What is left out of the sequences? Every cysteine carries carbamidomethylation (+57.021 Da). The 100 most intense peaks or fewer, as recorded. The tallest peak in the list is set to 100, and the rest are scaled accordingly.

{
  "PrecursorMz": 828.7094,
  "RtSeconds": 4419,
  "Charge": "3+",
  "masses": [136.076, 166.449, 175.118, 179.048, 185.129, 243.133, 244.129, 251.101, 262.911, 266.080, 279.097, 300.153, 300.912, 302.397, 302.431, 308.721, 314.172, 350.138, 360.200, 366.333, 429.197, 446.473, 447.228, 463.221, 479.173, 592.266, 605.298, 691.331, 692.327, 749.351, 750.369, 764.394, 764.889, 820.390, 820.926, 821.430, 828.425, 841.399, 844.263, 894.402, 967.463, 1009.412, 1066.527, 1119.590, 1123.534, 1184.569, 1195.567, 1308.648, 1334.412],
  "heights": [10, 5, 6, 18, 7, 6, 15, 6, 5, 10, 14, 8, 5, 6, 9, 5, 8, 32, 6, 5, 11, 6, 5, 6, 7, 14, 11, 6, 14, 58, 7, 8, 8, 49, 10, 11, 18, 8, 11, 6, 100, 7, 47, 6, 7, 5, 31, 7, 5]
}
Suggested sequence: DHSHGPPLPQGPPPLLPM(ox)SCSSC
Posterior probability: 0.80
Also possible: DHSHGPPLPQGPPPLLP(ox)MSCSSC, probability 0.05
Assigned peaks under the best match: 179.048: y_1; 266.080: y_2; 764.394: b_15++; 820.926: b_16++; 821.430: b_16++ isotope; 841.399: b_8; 844.263: y_7; 1066.527: b_10; 1123.534: b_11

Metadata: Species: Homo sapiens. Peptides were produced with trypsin as the protease. Precursors were fragmented using HCD; instrument: Q Exactive HF-X.